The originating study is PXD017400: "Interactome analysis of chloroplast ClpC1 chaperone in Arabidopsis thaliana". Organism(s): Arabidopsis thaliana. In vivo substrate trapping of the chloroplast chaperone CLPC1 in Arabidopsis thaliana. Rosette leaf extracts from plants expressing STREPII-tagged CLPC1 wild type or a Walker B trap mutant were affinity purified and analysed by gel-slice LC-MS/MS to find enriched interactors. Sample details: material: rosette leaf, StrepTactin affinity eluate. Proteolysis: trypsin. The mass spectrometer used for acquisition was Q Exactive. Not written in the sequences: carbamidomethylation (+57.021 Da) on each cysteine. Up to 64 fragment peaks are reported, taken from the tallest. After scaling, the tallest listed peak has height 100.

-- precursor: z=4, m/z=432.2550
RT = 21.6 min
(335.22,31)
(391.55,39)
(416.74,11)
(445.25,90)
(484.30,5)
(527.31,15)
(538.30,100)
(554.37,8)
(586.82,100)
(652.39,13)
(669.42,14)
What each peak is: y6 669.42; y6 2+ 335.22; y7 2+ 416.74; y8 2+ 445.25; y9 2+ 538.30; y10 2+ 586.82; y10 3+ 391.55; b5 554.37; y4-NH3 484.30; y6-NH3 652.39
Rank 1: KKPVTPWGYPALGRR
Match probability: 90%
Calculated monoisotopic mass: 1724.9838 Da | Mass error: +4.1 ppm | Cleavages seen: 5 of 14 | Precursor neutral mass: 1724.991 Da